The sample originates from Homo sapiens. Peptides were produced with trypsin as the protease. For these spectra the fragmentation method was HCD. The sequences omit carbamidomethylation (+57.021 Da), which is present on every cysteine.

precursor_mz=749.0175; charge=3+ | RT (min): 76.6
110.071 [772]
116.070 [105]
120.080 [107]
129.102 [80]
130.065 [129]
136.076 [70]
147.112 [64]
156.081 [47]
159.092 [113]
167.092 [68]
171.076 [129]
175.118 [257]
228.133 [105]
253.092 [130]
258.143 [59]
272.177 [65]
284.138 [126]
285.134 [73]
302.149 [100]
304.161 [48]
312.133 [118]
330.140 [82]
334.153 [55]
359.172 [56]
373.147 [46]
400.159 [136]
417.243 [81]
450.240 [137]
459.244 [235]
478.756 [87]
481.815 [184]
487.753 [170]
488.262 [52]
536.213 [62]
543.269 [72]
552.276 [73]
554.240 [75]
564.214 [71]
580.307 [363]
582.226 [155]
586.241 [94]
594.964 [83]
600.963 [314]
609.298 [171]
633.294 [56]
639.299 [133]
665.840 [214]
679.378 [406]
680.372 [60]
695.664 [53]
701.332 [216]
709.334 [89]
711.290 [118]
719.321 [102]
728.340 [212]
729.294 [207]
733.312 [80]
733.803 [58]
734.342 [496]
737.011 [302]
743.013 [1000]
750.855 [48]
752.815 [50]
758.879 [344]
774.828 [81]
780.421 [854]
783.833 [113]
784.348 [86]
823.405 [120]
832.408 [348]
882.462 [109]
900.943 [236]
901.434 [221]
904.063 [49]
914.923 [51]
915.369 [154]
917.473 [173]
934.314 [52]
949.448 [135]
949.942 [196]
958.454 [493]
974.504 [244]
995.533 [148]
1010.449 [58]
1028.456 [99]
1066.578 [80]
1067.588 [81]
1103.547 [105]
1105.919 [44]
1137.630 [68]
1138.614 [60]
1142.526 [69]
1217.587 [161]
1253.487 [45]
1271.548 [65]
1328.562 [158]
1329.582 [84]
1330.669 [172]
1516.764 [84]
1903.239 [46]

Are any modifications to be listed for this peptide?
Yes, modified as follows: acetylation on the N-terminus.

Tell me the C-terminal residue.
Arginine, written R.

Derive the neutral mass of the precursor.
The m/z less the proton mass (1.00728), all multiplied by 3, is 2244.031 Da.

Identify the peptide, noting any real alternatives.
1) [Acetyl]-TWDHFWLNEGHTVYLER (very strong)

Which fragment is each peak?
110.071 is Imm-H | 116.070 is a1+ | 120.080 is Imm-F | 136.076 is Imm-Y | 159.092 is Imm-W | 175.118 is y1+ | 228.133 is internal LN | 253.092 is internal DH | 285.134 is internal HF | 302.149 is a2+ | 304.161 is y2+ | 312.133 is b2-H2O+ | 330.140 is b2+ | 334.153 is internal FW | 400.159 is internal DHF | 417.243 is y3+ | 450.240 is y7-H2O++ | 459.244 is y7++ | 478.756 is y8-H2O++ | 487.753 is y8++ | 543.269 is y9-H2O++ | 552.276 is y9++ | 564.214 is b4-H2O+ | 580.307 is y4+ | 582.226 is b4+ | 586.241 is internal WDHF | 600.963 is y14+++ | 609.298 is y10++ | 665.840 is y11++ | 679.378 is y5+ | 701.332 is y16+++ | 711.290 is b5-H2O+ | 729.294 is b5+ | 733.312 is b11++ | 743.013 is prec-H2O+++ | 758.879 is y12++ | 774.828 is b12-H2O++ | 780.421 is y6+ | 783.833 is b12++ | 823.405 is y13-H2O++ | 832.408 is y13++ | 900.943 is y14++ | 915.369 is b6+ | 917.473 is y7+ | 949.448 is y15-H2O++ | 949.942 is y15-NH3++ | 958.454 is y15++ | 974.504 is y8+ | 1010.449 is b7-H2O+ | 1028.456 is b7+ | 1103.547 is y9+ | 1217.587 is y10+ | 1271.548 is b9+ | 1328.562 is b10+ | 1330.669 is y11+ | 1516.764 is y12+